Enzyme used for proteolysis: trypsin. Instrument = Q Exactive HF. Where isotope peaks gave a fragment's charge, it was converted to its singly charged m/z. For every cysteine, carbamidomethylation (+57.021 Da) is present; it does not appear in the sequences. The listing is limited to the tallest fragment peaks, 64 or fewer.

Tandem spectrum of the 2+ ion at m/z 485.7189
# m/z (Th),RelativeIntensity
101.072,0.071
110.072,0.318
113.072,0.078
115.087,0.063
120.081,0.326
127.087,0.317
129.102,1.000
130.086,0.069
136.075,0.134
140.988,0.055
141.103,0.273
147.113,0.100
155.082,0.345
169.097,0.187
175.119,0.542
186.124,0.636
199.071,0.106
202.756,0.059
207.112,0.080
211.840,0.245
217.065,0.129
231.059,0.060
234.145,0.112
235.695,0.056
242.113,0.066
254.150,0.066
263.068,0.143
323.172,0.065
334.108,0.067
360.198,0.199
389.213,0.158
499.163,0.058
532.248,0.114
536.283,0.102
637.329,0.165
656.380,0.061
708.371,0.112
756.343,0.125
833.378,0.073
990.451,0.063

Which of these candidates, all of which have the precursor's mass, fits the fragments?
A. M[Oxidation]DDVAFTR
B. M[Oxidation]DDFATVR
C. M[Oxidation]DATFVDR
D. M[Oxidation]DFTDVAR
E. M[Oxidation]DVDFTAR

Choose C, M[Oxidation]DATFVDR. Matched b and y ions stand at 3 for A, 3 for B, 7 for C, 3 for D and 3 for E.

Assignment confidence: 0.99
What each peak is: 120.081 = imm. F, 175.119 = y1, 199.071 = b2-CH4SO, 263.068 = b2, 334.108 = b3, 389.213 = y3, 536.283 = y4, 637.329 = y5, 708.371 = y6